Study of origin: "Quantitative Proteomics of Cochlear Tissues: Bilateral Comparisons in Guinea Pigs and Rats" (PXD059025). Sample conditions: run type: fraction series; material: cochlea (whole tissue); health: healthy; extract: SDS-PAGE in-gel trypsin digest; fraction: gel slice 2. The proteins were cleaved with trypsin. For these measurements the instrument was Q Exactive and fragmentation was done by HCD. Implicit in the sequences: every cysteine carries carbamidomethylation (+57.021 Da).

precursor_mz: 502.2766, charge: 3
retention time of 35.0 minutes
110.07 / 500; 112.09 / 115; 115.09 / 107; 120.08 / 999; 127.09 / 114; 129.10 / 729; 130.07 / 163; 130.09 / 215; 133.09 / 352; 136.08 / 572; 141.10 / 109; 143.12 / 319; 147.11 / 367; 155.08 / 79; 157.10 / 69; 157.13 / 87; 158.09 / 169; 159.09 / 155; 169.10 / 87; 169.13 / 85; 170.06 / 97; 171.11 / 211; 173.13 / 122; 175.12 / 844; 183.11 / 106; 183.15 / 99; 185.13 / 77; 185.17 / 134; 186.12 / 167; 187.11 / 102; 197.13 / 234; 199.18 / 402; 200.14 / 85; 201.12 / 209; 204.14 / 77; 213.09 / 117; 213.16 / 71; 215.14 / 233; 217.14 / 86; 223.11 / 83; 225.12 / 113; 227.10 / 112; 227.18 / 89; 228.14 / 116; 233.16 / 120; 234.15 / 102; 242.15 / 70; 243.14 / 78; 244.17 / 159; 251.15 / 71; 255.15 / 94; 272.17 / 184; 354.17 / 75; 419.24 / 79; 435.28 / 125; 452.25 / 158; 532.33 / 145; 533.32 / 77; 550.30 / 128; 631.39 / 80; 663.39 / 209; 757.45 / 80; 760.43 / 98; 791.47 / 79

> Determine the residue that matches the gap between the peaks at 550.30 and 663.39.
Observed difference: 113.09. Matching residue: leucine or isoleucine (L/I). Residue mass: 113.08.

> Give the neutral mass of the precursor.
First m/z − 1.00728, then × 3: 1503.808 Da.

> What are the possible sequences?
IGLGDEEKLDLFR, 99%

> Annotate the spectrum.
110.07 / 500 none; 112.09 / 115 Imm-R-NH3; 115.09 / 107 none; 120.08 / 999 Imm-F; 127.09 / 114 none; 129.10 / 729 none; 130.07 / 163 none; 130.09 / 215 none; 133.09 / 352 none; 136.08 / 572 none; 141.10 / 109 none; 143.12 / 319 a2+; 147.11 / 367 none; 155.08 / 79 none; 157.10 / 69 none; 157.13 / 87 none; 158.09 / 169 y1-NH3+; 159.09 / 155 none; 169.10 / 87 none; 169.13 / 85 none; 170.06 / 97 none; 171.11 / 211 b2+; 173.13 / 122 none; 175.12 / 844 y1+; 183.11 / 106 none; 183.15 / 99 none; 185.13 / 77 none; 185.17 / 134 none; 186.12 / 167 none; 187.11 / 102 none; 197.13 / 234 none; 199.18 / 402 none; 200.14 / 85 none; 201.12 / 209 none; 204.14 / 77 none; 213.09 / 117 none; 213.16 / 71 none; 215.14 / 233 none; 217.14 / 86 none; 223.11 / 83 none; 225.12 / 113 none; 227.10 / 112 none; 227.18 / 89 none; 228.14 / 116 int(GLG); 233.16 / 120 none; 234.15 / 102 none; 242.15 / 70 none; 243.14 / 78 none; 244.17 / 159 none; 251.15 / 71 none; 255.15 / 94 none; 272.17 / 184 none; 354.17 / 75 none; 419.24 / 79 none; 435.28 / 125 y3+; 452.25 / 158 y7-NH3++; 532.33 / 145 none; 533.32 / 77 none; 550.30 / 128 y4+; 631.39 / 80 none; 663.39 / 209 y5+; 757.45 / 80 none; 760.43 / 98 none; 791.47 / 79 y6+

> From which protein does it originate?
Unconventional myosin-VI (MYO6, A0A286XH19, Cavia porcellus), residues 327 to 339.

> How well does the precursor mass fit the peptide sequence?
m/z calculated: 502.2717. Resulting error: +9.7 ppm.